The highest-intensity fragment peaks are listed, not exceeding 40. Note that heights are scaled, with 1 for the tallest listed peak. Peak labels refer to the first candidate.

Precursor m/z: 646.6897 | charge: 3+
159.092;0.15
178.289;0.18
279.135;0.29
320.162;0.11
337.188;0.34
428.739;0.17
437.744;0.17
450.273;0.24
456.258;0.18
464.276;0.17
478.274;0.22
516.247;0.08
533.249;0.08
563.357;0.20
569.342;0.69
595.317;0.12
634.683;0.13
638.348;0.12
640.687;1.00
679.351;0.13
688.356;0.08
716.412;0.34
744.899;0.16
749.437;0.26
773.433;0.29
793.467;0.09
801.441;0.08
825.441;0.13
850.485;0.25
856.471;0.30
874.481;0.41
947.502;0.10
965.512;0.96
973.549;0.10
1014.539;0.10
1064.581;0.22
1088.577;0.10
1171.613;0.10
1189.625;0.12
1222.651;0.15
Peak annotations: y2 +W(+3.99)K at 337.188, y3 +I at 450.273, y4 +L at 563.357, y5 +W at 749.437, y6 +T at 850.485, y7 +D at 965.512, y8 +V at 1064.581, y10 +GT at 1222.651, b4 at 456.258, b5 +L at 569.342, b6 +F at 716.412, b7 +G at 773.433, b8 +T at 874.481, b8(2+) at 437.744, b9 +V at 973.549, b10 +D at 1088.577, b11 +T at 1189.625, b11(2+) at 595.317, b12(2+) +W at 688.356, b13(2+) +L at 744.899, b14(2+) +I at 801.441, y2-NH3 at 320.162, y7-H2O at 947.502, b8-H2O at 856.471, b8-H2O(2+) at 428.739, b9-H2O(2+) at 478.274, b11-H2O at 1171.613, b12-H2O(2+) at 679.351, precursor-H2O(3+) at 640.687, internal DTWL at 516.247, Imm-W at 159.092
Candidate peptides:
1. RGELLFGTVDTWLIW(+3.99)K 90%
Mods: oxidation to kynurenine on W15
Chemical formula: C92H140N22O24
Precursor mass error: +3.2 ppm
Share of listed intensity explained: 86%
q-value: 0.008
Protein match: Glycerol kinase (glpK, P0A6F4)
Precursor neutral mass: 1937.047 Da
Order taken from the database: R1-L4, W15-K16

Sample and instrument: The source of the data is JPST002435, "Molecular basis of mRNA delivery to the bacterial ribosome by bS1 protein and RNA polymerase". The sample originates from Escherichia coli. Recorded for this sample: fraction: peptide SEC fraction 10. Digestion: trypsin. The spectra come from Orbitrap Fusion Lumos, and fragmentation was by HCD.